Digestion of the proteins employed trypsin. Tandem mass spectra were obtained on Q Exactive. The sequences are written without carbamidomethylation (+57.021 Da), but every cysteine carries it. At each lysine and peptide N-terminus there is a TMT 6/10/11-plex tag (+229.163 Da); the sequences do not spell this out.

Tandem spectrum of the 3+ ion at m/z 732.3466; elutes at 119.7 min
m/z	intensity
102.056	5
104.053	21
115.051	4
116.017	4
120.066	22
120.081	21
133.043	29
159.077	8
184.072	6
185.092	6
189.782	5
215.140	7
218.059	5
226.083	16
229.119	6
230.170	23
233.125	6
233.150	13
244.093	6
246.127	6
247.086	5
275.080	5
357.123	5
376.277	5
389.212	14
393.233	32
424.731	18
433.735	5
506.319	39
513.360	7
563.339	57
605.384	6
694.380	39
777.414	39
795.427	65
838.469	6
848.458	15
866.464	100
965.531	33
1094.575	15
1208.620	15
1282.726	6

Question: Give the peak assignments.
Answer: [(120.066, "y(1)"), (233.150, "y(2)"), (393.233, "b(1)"), (506.319, "b(2)"), (563.339, "b(3)"), (694.380, "b(4)"), (795.427, "b(5)"), (866.464, "b(6)"), (965.531, "b(7)"), (1094.575, "b(8)"), (1208.620, "b(9)"), (102.056, "y(1)-H2O"), (215.140, "y(2)-H2O"), (777.414, "b(5)-H2O"), (848.458, "b(6)-H2O"), (838.469, "a(6)"), (115.051, "internal GG"), (159.077, "internal TG"), (218.059, "internal GC"), (226.083, "internal EN-H2O"), (229.119, "internal VE"), (244.093, "internal EN"), (275.080, "internal GGC"), (104.053, "Imm-M"), (120.081, "Imm-F"), (133.043, "Imm-C(cam)"), (230.170, "intact tag")]

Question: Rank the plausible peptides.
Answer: YIGMTAVENMFTTGGCLT
Confidence: near certain